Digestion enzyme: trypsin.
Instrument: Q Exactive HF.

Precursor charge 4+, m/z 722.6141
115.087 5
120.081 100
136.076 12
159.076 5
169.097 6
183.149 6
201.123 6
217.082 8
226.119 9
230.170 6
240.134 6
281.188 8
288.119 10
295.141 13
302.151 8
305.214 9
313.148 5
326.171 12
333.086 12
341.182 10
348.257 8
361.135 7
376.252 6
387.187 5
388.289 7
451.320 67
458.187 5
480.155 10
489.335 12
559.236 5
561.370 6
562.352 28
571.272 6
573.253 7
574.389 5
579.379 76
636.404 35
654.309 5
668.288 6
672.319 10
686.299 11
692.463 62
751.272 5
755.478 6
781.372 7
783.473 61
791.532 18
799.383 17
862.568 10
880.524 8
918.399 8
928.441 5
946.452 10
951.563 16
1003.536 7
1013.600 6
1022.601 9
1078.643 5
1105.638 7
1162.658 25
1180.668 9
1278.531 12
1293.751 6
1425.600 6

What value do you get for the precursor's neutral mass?
That works out to 2886.427 Da: (m/z − 1.00728) × 4.

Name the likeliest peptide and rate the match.
- ASDSPIDLFC[Carbamidomethyl]GDFVGDISEAVIQK[TMTpro] (prob. 0.99)

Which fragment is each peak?
m/z 451.320: y1+
m/z 579.379: y2+
m/z 692.463: y3+
m/z 791.532: y4+
m/z 862.568: y5+
m/z 1078.643: y7+
m/z 159.076: b2+
m/z 361.135: b4+
m/z 458.187: b5+
m/z 571.272: b6+
m/z 686.299: b7+
m/z 799.383: b8+
m/z 946.452: b9+
m/z 1278.531: b12+
m/z 1425.600: b13+
m/z 561.370: y2-H2O+
m/z 562.352: y2-NH3+
m/z 668.288: b7-H2O+
m/z 781.372: b8-H2O+
m/z 928.441: b9-H2O+
m/z 201.123: int IS
m/z 217.082: int SE
m/z 288.119: int SEA
m/z 326.171: int PID
m/z 333.086: int C[Carbamidomethyl]GD
m/z 387.187: int SEAV
m/z 480.155: int FC[Carbamidomethyl]GD
m/z 120.081: Imm-F
m/z 305.214: cleaved tag

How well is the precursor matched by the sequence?
Theory gives m/z 722.6143; the error is then -0.3 ppm.

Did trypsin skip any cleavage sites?
No missed sites.

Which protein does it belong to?
Guanine deaminase (Gda, Q9WTT6), residues 404 to 427.